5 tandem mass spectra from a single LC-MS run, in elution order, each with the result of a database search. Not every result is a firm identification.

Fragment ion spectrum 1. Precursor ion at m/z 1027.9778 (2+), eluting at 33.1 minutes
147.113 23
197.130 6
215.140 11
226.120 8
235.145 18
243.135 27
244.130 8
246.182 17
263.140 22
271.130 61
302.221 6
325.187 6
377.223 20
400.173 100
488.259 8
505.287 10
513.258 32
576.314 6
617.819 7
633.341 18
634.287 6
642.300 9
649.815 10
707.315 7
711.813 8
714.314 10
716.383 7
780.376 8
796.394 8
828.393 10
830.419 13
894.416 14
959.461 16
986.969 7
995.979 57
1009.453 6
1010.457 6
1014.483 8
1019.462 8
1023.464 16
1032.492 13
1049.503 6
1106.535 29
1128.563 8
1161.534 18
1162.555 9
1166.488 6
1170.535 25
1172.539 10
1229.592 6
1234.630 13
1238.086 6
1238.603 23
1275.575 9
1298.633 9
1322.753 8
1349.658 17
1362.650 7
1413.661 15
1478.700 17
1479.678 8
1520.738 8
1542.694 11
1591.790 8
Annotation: {"y(1)": 147.11, "a(2)": 243.14, "internal DK": 244.13, "y(2)": 246.18, "b(2)": 271.13, "y(3)": 377.22, "b(3)": 400.17, "y(4)-NH3": 488.26, "y(4)": 505.29, "b(4)": 513.26, "y(5)": 576.31, "y(11)-CH4SO^2+": 617.82, "y(6)": 633.34, "b(5)": 642.30, "y(11)^2+": 649.82, "b(11)^2+": 711.81, "y(7)-CH4SO": 716.38, "y(7)": 780.38, "y(14)-CH4SO^2+": 796.39, "y(14)^2+": 828.39, "y(8)-CH4SO": 830.42, "y(8)": 894.42, "y(9)-CH4SO": 959.46, "precursor-CH4SO^2+": 995.98, "b(8)-H2O": 1014.48, "precursor-NH3^2+": 1019.46, "y(9)": 1023.46, "b(8)": 1032.49, "y(10)-CH4SO": 1106.54, "b(9)": 1161.53, "y(10)": 1170.54, "y(11)-CH4SO": 1234.63, "b(10)": 1275.58, "y(11)": 1298.63, "y(12)-CH4SO": 1349.66, "y(12)": 1413.66, "y(13)-CH4SO": 1478.70, "y(13)": 1542.69, "y(14)-CH4SO": 1591.79}
Proposed sequence: [Formyl]-EIELEDKFENM[Oxidation]GAQMVK
Assignment confidence: very likely
Formula: C87H139N21O32S2
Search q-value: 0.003
Measured neutral mass: 2053.941 Da
Residues the ladder does not order: E1-I2

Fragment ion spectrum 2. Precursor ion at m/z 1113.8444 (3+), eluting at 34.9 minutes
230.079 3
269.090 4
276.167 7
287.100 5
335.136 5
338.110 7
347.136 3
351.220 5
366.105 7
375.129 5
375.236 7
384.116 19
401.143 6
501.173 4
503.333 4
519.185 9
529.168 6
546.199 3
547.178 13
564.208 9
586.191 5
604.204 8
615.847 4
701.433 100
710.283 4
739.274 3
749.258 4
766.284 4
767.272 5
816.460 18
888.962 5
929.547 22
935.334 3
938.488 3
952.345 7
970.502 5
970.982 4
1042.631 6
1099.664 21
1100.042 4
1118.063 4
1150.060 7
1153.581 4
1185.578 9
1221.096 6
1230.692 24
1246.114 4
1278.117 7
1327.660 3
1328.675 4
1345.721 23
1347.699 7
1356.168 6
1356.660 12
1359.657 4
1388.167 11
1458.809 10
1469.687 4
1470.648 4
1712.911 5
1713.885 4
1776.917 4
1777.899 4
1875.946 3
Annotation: {"internal GDG": 230.08, "y(2)": 276.17, "internal GYN": 335.14, "y(6)^2+": 351.22, "y(3)": 375.24, "y(4)": 503.33, "y(11)^2+": 615.85, "y(6)": 701.43, "y(7)": 816.46, "y(8)": 929.55, "y(9)": 1042.63, "y(11)": 1230.69, "y(12)": 1345.72, "y(13)": 1458.81}
Proposed sequence: AGDGN[Deamidated]YGYNAATEEYGNMIDMGILDPTKVTR via the M+2 peak
Assignment confidence: long shot
Competing matches: AGDGNYGYN[Deamidated]AATEEYGNMIDMGILDPTKVTR via the M+2 peak - long shot; AGDGNYGYNAATEEYGN[Deamidated]MIDMGILDPTKVTR via the M+2 peak - long shot
Measured neutral mass: 3338.511 Da (M+2 peak)

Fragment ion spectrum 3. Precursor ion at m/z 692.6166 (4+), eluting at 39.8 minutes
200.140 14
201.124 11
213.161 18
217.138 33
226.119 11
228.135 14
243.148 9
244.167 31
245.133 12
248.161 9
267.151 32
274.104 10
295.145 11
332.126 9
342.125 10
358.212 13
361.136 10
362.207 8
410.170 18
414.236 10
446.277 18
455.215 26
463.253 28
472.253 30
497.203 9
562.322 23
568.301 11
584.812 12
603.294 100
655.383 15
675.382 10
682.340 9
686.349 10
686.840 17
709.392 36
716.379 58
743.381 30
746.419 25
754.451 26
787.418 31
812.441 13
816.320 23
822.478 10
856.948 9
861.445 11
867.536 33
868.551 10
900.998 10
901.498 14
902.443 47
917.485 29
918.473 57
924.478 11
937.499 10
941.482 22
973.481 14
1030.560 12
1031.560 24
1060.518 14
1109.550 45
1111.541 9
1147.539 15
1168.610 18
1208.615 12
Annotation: {"a(2)": 217.14, "b(2)": 245.13, "y(4)": 446.28, "y(8)": 746.42, "b(7)": 812.44, "y(10)": 917.49, "b(8)": 941.48, "y(11)": 1030.56}
Proposed sequence: MLNKPVEEVNIITCH[Oxidation]LGNGGSVSAIR
Assignment confidence: toss-up
Competing matches: MLNKP[Oxidation]VEEVNIITCHLGNGGSVSAIR - long shot
The fragments leave the site open.
Measured neutral mass: 2766.437 Da

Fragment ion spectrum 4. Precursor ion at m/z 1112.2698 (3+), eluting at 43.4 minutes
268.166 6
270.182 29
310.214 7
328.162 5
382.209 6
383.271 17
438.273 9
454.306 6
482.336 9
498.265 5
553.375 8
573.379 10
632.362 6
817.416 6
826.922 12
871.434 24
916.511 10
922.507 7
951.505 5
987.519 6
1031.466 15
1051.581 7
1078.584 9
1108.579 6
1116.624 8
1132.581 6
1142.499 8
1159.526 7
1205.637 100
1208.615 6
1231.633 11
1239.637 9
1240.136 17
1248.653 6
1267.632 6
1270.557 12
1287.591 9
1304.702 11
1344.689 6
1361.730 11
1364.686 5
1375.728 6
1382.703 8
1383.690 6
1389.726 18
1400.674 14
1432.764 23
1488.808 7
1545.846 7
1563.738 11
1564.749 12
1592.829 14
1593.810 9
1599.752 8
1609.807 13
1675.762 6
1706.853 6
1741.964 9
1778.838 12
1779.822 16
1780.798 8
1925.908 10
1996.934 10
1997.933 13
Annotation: {"b(7)^2+": 382.21, "y(9)-NH3": 1031.47, "b(12)": 1304.70, "b(13)": 1375.73, "b(14)": 1488.81, "b(15)": 1545.85}
Proposed sequence: DLARGHIINKGEAIGVIAAQSIGEP[Oxidation]GTQLTMR via the M+2 peak
Assignment confidence: long shot
Competing matches: DLARGHIINKGEAIGVIAAQSIGEPGTQLTM[Oxidation]R via the M+2 peak - long shot
The fragments leave the site open.
Measured neutral mass: 3333.788 Da (M+2 peak)

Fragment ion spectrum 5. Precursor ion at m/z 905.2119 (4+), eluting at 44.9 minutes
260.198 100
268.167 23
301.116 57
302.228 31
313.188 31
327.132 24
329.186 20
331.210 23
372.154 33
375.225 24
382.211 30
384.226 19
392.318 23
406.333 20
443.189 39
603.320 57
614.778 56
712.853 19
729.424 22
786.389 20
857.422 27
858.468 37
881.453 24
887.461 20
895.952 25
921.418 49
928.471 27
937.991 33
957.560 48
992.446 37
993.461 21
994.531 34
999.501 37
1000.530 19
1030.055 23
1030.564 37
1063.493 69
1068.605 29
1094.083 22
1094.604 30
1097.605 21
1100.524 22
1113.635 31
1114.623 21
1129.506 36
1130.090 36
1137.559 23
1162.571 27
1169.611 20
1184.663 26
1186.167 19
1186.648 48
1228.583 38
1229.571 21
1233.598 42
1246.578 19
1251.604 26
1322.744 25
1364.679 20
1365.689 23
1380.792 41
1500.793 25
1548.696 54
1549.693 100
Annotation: {"y(2)": 260.20, "b(3)": 301.12, "internal LAQ": 313.19, "b(4)": 372.15, "y(3)": 375.23, "internal LAQA": 384.23, "b(5)": 443.19, "y(5)": 603.32, "y(8)-CH4SO": 857.42, "y(17)^2+": 881.45, "y(8)": 921.42, "y(18)^2+": 937.99, "y(9)": 992.45, "y(19)^2+": 994.53, "y(10)-CH4SO": 999.50, "y(20)^2+": 1030.06, "y(20)^2+ 13C": 1030.56, "y(10)": 1063.49, "y(21)^2+": 1094.08, "y(11)": 1162.57, "y(12)": 1233.60}
Proposed sequence: ANDAAGDGTTTATVLAQAIITEGLKAVAAGM[Oxidation]NPMDLK via the M+1 peak
Assignment confidence: toss-up
Competing matches: ANDAAGDGTTTATVLAQ[Deamidated]AIITEGLKAVAAGM[Oxidation]NPMDLK - long shot
The extra dalton could be deamidation or an isotope peak.
Measured neutral mass: 3616.818 Da (M+1 peak)

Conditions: Digestion enzyme: trypsin. Instrument: Q Exactive HF; fragmentation: HCD.